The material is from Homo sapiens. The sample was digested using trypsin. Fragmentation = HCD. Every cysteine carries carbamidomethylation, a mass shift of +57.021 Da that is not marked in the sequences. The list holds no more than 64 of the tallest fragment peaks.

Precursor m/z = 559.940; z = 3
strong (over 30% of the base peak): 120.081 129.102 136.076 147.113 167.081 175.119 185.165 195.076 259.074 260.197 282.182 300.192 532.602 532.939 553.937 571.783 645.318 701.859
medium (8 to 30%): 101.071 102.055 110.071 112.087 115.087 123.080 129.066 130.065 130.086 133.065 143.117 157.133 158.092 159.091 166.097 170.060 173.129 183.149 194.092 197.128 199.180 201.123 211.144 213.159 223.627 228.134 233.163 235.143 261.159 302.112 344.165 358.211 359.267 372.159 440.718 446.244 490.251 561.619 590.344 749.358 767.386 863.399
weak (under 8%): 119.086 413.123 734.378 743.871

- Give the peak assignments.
  a1 (101.071), imm R-NH3 (112.087), imm F (120.081), imm Y (136.076), y1-NH3 (158.092), internal-VT-CO (173.129), y1 (175.119), internal-VT (201.123), y3++ (223.627), internal-LF-CO (233.163), b2-NH3 (259.074), internal-LF (261.159), b3-NH3 (372.159), y7++ (440.718), y3 (446.244), y8++ (490.251), prec-H2O+++ (553.937), y9++ (571.783), y10++ (645.318), y11++ (701.859), y7-NH3 (863.399)

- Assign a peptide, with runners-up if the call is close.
  QM[Oxidation]LFYVTAFDRDR 99%

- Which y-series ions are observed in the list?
  y1, y3, y7, y8, y9, y10 and y11.